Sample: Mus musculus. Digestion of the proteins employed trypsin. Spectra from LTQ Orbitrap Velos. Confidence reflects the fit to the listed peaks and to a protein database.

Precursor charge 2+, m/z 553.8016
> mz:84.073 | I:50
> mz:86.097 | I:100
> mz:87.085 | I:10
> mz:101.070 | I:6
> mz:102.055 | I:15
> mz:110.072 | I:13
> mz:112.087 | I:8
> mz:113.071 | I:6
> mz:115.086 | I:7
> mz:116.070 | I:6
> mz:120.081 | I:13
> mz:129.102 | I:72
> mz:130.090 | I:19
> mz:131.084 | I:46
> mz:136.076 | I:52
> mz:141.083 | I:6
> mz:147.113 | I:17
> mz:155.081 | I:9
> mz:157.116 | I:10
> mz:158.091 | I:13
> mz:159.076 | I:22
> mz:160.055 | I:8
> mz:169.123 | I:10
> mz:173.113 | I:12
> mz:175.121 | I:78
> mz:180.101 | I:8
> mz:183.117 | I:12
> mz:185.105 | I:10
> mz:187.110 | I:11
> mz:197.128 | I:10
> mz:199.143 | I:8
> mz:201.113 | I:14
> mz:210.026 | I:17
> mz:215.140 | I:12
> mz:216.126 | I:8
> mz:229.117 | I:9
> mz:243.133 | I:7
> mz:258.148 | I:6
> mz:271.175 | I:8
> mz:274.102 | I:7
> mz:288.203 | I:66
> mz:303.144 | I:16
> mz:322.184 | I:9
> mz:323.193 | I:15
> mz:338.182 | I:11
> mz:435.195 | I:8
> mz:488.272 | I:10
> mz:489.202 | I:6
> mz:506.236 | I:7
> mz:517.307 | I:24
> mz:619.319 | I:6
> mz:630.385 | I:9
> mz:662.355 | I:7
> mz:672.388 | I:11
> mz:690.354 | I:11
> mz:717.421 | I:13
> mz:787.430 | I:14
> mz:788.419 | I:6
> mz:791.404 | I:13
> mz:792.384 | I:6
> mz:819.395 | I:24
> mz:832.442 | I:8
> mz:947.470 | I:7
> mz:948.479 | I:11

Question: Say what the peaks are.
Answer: 175.121 = y1; 288.203 = y2; 787.430 = y7; 435.195 = b3; 506.236 = b4; 619.319 = b5; 690.354 = b6; 819.395 = b7; 158.091 = y1-NH3; 271.175 = y2-NH3; 303.144 = b2-NH3; 489.202 = b4-NH3; 791.404 = a7; 86.097 = imm(L/I); 102.055 = imm(E); 112.087 = imm(R-NH3); 136.076 = imm(Y)

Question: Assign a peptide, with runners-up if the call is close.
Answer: YRDAIAEIR
Match confidence: almost certain, 99%